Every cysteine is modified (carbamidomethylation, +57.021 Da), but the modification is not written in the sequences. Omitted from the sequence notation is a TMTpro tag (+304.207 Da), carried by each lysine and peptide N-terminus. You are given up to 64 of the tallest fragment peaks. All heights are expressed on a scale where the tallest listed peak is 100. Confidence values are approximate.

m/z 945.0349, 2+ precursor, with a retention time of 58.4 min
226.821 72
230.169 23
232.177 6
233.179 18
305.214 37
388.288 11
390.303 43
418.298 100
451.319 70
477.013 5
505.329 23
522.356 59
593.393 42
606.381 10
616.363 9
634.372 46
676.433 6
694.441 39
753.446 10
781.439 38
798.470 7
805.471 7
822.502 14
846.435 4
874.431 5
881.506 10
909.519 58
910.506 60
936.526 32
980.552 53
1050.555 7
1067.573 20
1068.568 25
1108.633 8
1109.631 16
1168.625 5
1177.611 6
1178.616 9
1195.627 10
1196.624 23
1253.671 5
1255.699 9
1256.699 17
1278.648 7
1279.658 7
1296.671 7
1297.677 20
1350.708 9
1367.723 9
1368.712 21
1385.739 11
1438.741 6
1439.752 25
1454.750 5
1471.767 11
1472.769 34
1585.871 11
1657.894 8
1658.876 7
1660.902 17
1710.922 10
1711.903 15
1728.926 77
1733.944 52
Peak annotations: 305.214: intact tag, 390.303: a1, 418.298: b1, 451.319: y1, 505.329: b2, 522.356: y2, 593.393: y3, 606.381: a3, 616.363: b3-H2O, 634.372: b3, 676.433: y4-H2O, 694.441: y4, 753.446: a4, 781.439: b4, 805.471: y5-NH3, 822.502: y5, 936.526: precursor-NH3 2+, 1067.573: b7, 1068.568: b7 isotope, 1108.633: y8, 1177.611: b8-H2O, 1195.627: b8, 1255.699: y9, 1279.658: b9-NH3, 1296.671: b9, 1367.723: b10, 1438.741: b11, 1454.750: y11-NH3, 1471.767: y11
Putative IDs: {"ISEFQASQTAAK": "99%"}
Calculated monoisotopic mass: 1888.0551 Da; Precursor error: +0.1 ppm; Explained intensity: 49%; Bonds covered: 9 of 11; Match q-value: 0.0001; Organism: Bdellovibrio bacteriovorus; Residues whose order the peaks leave open: Q5-S7

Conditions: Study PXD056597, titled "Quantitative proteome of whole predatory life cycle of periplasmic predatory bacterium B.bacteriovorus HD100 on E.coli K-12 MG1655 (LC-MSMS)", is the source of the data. Sample species: Bdellovibrio bacteriovorus HD100. Recorded for this sample: strain: HD100 and K-12 MG1655; material: cell pellet; genotype: wild type; medium: Ca/HEPES buffer. Proteins were cut into peptides with trypsin. Tandem mass spectra were obtained on Orbitrap Fusion Lumos.